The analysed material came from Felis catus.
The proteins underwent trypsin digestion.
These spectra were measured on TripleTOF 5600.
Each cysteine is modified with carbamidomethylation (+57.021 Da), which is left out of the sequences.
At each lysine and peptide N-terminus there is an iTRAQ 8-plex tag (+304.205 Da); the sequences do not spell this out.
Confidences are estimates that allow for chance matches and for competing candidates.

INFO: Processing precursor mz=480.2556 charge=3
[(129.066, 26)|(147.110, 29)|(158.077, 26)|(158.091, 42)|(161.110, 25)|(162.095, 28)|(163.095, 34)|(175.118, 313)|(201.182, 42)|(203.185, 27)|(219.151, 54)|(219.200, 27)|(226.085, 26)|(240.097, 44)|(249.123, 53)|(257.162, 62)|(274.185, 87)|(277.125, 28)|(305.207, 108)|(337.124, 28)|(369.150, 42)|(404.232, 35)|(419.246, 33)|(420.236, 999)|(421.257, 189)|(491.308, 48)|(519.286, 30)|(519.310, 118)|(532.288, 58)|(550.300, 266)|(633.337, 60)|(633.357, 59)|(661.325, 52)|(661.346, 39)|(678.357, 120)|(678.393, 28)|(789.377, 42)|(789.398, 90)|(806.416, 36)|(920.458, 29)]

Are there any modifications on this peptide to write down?
No modifications to list.

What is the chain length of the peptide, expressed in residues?
Peptide length = 9 residues.

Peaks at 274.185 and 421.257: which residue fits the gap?
It works out to 147.072, which fits phenylalanine (F) (residue mass 147.068).

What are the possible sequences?
DVNQQEFVR
Assignment confidence: 0.99
Alternatives: none in contention

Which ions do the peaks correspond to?
158.09 y1-NH3; 175.12 y1; 257.16 y2-NH3; 274.19 y2; 404.23 y3-NH3; 420.24 b1; 421.26 y3; 491.31 a2; 519.31 b2; 532.29 y4-H2O; 550.30 y4; 633.36 b3; 661.33 y5-NH3; 678.36 y5; 789.40 y6-NH3; 806.42 y6; 920.46 y7

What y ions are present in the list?
y1, y2, y3, y4, y5, y6 and y7.

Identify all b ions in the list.
b1, b2 and b3.

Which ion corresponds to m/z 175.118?
Ion y1 is the peak at m/z 175.118: the last residue (R), charge 1+.